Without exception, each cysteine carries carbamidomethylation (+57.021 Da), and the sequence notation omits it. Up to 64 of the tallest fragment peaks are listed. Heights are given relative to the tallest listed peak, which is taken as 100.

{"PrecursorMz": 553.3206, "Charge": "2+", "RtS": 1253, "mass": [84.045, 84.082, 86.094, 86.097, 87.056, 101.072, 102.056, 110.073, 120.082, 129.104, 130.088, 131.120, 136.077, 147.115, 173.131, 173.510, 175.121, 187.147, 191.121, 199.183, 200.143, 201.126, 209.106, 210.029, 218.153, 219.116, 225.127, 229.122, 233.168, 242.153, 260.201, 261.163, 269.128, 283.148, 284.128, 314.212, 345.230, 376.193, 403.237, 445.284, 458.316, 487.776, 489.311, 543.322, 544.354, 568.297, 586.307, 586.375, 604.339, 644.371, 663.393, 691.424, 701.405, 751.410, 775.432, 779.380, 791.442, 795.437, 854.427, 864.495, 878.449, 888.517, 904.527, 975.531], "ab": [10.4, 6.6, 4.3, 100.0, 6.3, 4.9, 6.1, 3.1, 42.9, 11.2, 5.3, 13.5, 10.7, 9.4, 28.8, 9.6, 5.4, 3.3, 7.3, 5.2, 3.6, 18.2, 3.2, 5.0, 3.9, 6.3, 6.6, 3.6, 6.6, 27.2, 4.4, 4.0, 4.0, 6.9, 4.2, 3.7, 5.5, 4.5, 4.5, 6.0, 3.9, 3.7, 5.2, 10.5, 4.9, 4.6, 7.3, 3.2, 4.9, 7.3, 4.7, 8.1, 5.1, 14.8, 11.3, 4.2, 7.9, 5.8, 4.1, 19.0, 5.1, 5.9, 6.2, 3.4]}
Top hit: LQIFDIQTK (near certain)
Chemical formula: C51H84N12O15 | Calculated monoisotopic mass: 1104.6179 Da | Matched intensity: 53% | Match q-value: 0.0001
Annotated peaks: imm(Q-NH3) at 84.045, imm(K-NH3) at 84.082, imm(L/I) at 86.097, imm(Q) at 101.072, imm(F) at 120.082, y1-H2O at 129.104, y1-NH3 at 130.088, y1 at 147.115, DI-CO internal at 201.126, b2-NH3 at 225.127, DI internal at 229.122, IF-CO internal at 233.168, b2 at 242.153, IF internal at 261.163, IFD internal at 376.193, y8-H2O 2+ at 487.776, y4 at 489.311, y5 at 604.339, y6 at 751.410, y7 at 864.495, y8-NH3 at 975.531

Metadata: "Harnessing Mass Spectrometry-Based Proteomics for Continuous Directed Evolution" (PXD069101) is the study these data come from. Sampled organism(s): Saccharomyces cerevisiae. Yeast OrthoRep populations carrying the Arabidopsis methionine synthases AtMS1 or AtMS2 were continuously evolved under rising selenomethionine in methionine-free medium. Label-free untargeted proteomics compared evolved with unevolved (starter) populations of each enzyme to assess target enzyme abundance and host methionine metabolic adaptation. The protease used was trypsin. Note that fragmentation was by HCD.